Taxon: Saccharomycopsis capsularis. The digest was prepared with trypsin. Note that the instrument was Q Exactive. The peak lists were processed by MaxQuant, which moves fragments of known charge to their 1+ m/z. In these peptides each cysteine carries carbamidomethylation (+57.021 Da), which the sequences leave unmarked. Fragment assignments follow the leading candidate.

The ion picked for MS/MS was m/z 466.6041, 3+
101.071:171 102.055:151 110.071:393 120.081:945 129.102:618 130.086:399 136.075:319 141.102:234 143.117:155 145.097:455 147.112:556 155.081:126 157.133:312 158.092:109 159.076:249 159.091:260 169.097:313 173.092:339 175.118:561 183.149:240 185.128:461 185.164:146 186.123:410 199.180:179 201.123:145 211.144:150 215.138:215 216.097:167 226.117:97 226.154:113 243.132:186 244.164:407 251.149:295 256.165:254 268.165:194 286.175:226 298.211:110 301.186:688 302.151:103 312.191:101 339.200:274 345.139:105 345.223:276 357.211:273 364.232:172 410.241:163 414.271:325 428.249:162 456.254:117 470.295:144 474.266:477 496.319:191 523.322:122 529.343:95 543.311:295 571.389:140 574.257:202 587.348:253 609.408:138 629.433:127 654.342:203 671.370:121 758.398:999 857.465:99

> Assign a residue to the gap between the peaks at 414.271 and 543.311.
Difference 129.040, in line with glutamate (E) (residue mass 129.043).

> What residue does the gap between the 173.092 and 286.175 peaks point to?
The gap equals 113.083 and corresponds to leucine or isoleucine (L/I), which has a residue mass of 113.084.

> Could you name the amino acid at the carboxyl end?
Lysine, written K.

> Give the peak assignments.
147.112 [y1] | 244.164 [y2] | 301.186 [y3] | 414.271 [y4] | 543.311 [y5] | 671.370 [y6] | 758.398 [y7] | 857.465 [y8] | 173.092 [b2] | 286.175 [b3] | 357.211 [b4] | 470.295 [b5] | 129.102 [y1-H2O] | 130.086 [y1-NH3] | 226.154 [y2-H2O] | 654.342 [y6-NH3] | 155.081 [b2-H2O] | 268.165 [b3-H2O] | 339.200 [b4-H2O] | 523.322 [b6-H2O] | 145.097 [a2] | 256.165 [internal ALA] | 298.211 [internal LAL] | 345.139 [internal SQE] | 101.071 [Q immonium] | 102.055 [E immonium]

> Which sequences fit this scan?
#1 TALALAVSQELGPK, probability 99%